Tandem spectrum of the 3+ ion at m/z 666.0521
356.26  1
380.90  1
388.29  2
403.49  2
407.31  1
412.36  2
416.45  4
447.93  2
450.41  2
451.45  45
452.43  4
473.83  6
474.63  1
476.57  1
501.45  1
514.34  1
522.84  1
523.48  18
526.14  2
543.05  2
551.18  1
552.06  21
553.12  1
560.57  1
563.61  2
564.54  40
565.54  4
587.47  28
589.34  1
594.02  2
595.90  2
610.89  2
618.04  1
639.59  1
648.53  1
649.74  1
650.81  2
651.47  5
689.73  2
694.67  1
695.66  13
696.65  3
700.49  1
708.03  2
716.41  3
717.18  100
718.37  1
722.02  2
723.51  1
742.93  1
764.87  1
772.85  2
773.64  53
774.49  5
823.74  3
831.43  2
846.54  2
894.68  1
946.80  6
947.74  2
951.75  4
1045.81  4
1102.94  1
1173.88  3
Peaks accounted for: 717.18: b(12)++, 773.64: b(13)++, 451.45: y(1)+, 564.54: y(2)+, 587.47: b(10)++, 552.06: b(9)++, 523.48: b(8)++, 695.66: y(3)+, 946.80: b(7)+, 651.47: b(11)++, 1045.81: b(8)+, 416.45: b(6)++, 452.43: y(1)+ M+1, 565.54: y(2)+ M+1, 951.75: y(6)+, 823.74: y(4)+, 696.65: y(3)+ M+1, 1173.88: b(10)+, 708.03: b(12)-H2O++, 947.74: b(7)+ M+1
Peptide call: (tmtpro)-ALAEAADVGAQMIK(tmtpro) (confidence 0.99)
Modifications: a TMTpro tag on the N-terminus and a TMTpro tag on K14 | Chemical formula: C75[13C]14H152N18[15N]4O26S | Theoretical neutral mass: 1995.1320 Da | Precursor error: +1.2 ppm | Explained intensity: 83% | Source protein: Speckle targeted PIP5K1A-regulated poly(A) polymerase (TUT1, Q9H6E5) | Residues: 152-165 | Precursor neutral mass: 1995.134 Da | Stretches of unproven order: A1-A6

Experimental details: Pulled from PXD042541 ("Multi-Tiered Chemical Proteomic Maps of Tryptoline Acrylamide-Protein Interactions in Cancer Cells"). Taxonomy: Homo sapiens. Experimental condition: strain: Ramos; material: cells. Digested with trypsin. How were the ions fragmented? By CID. Fragments were measured at unit resolution, so match them within 0.5 m/z.